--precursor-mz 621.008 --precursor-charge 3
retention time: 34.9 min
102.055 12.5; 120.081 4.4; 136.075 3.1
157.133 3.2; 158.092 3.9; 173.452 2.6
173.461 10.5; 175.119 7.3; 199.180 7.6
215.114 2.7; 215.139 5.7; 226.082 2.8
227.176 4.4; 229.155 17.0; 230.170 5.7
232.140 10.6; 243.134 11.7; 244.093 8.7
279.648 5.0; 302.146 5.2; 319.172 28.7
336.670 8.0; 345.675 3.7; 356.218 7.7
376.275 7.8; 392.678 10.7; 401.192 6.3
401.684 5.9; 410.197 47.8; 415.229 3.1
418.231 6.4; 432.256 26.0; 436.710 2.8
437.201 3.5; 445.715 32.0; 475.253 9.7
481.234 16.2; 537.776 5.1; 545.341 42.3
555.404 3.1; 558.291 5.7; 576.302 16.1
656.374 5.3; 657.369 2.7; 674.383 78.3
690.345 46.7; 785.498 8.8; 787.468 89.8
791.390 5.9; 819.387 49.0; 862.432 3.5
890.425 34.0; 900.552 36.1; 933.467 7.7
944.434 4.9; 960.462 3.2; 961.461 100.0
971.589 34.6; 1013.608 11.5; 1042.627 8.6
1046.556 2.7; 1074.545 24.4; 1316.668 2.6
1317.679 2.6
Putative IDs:
1) [TMT6plex]-GMGTNEAAIIEILSGR (confidence 0.99)
Chemical formula: C76[13C]4H138N21[15N]O26S | Bond coverage: 14 of 15 | Source protein: Annexin A13 (ANXA13, P27216) | Observed mass: 1860.002 Da | Order not fixed by the main ion series: G1-M2
Fragment assignments: 961.46: b8, 787.47: y7, 674.38: y6, 819.39: b6, 690.35: b5, 545.34: y5, 900.55: y8, 971.59: y9, 890.43: b7, 319.17: y3, 432.26: y4, 1074.55: b9, 576.30: b4, 102.06: imm. E, 243.13: internal-IE, 232.14: y2, 475.25: b3, 244.09: internal-NE, 1042.63: y10, 933.47: a8, 356.22: internal-IIE, 199.18: internal-II-CO, 175.12: y1, 418.23: b2, 791.39: a6, 230.17: cleaved tag, 558.29: b4-H2O, 215.14: internal-IE-CO, 656.37: y6-H2O, 302.15: y3-NH3, 944.43: b8-NH3, 227.18: internal-II, 158.09: y1-NH3, 862.43: a7, 415.23: y4-NH3, 226.08: internal-NE-H2O, 1046.56: a9, 215.11: y2-NH3, 1317.68: b11 M+1, 1316.67: b11

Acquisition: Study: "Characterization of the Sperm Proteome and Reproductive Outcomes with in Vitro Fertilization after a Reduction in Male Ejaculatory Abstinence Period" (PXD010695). The sample was obtained from Homo sapiens. Sample conditions: material: sperm from semen; clinical group: normal. The digesting enzyme was trypsin. Instrument = Orbitrap Fusion; fragmentation = HCD.